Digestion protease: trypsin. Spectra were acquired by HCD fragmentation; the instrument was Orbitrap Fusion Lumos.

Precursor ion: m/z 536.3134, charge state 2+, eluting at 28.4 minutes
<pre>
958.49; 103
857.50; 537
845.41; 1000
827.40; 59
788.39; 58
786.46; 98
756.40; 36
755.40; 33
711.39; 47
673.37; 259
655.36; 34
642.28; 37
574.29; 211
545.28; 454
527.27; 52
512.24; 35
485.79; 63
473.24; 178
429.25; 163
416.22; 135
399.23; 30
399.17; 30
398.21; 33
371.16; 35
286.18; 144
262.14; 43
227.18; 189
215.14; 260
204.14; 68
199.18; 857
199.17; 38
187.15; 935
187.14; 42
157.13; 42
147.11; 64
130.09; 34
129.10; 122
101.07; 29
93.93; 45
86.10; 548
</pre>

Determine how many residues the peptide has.
9 residues.

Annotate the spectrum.
147.11 is y1 +K | 262.14 is y2 +D | 545.28 is y4 +PW | 673.37 is y5 +K | 786.46 is y6 +I | 857.50 is y7 +A | 429.25 is y7²⁺ | 485.79 is y8²⁺ +I | 215.14 is b2 +TI | 286.18 is b3 +A | 129.10 is y1-H2O | 130.09 is y1-NH3 | 527.27 is y4-H2O | 655.36 is y5-H2O | 187.15 is a2 | 399.17 is int PWD | 86.10 is imm L/I

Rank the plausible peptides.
{"TIAIKPWDK": "almost certain"}
Probably co-isolated: LIGDVTGPDGK (2+, m/z 536.29): 204.14 is y2 | 227.18 is b2 | 399.23 is b4 | 416.22 is y4 | 473.24 is y5 | 574.29 is y6 | 788.39 is y8 | 845.41 is y9 | 958.49 is y10